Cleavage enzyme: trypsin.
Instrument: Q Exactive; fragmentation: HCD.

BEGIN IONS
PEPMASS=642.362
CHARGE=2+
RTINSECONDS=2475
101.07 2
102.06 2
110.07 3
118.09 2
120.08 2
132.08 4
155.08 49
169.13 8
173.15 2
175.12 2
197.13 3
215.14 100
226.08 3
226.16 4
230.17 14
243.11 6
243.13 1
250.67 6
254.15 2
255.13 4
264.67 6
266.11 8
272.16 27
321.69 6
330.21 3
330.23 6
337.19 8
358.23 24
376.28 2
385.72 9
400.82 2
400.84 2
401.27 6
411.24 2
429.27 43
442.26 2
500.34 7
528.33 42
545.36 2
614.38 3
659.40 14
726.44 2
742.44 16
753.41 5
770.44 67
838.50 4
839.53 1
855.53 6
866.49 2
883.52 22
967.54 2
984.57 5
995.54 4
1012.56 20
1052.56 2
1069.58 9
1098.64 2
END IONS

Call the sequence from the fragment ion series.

The precursor sits at m/z 642.362 with charge 2+, so the neutral mass is 1282.709 Da.

y series from the C-terminal end, starting value H2O + H+ (19.018):
y1 118.09: +99.07 = V
y2 215.14: +97.05 = P
y3 272.16: +57.02 = G
The gap from the last y ion to the whole peptide (MH+) is 1011.56, which corresponds to a gap that this step does not resolve

b series, reading in from the N-terminus, initial value a proton (1.007):
b1 358.23: +357.22 = Q with the terminal +229.16
b2 429.27: +71.04 = A
b3 528.33: +99.06 = V
b5 770.44: +242.11 = a mass that would fit E + L/I, or N + Q
b6 883.52: +113.08 = L/I
b7 1012.56: +129.04 = E
b8 1069.58: +57.02 = G
MH+ less water exceeds the last b ion by 196.13, corresponding to a mass that would fit P + V

The steps fix [TMT6plex]-QAV[gap 242.11]LEGPV, where a mass stands for residues that they leave open. L is written for L/I.

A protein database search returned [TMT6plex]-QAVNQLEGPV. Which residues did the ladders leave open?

The gap of 242.11 is NQ, calculated 242.102.
Whole peptide: calculated 1282.708 Da, measured 1282.709.

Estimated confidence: 99%
Peak assignments: Q immonium = 101.07, E immonium = 102.06, y_1 = 118.09, int GP = 155.08, y_2-H2O = 197.13, y_2 = 215.14, cleaved tag = 230.17, int NQ = 243.11, int LE = 243.13, y_3-H2O = 254.15, y_3 = 272.16, a_1 = 330.23, b_1 = 358.23, a_2 = 401.27, b_2 = 429.27, a_3 = 500.34, b_3 = 528.33, a_5 = 742.44, b_5-NH3 = 753.41, b_5 = 770.44, a_6 = 855.53, b_6-NH3 = 866.49, b_6 = 883.52, a_7 = 984.57, b_7-NH3 = 995.54, b_7 = 1012.56, b_8-NH3 = 1052.56, b_8 = 1069.58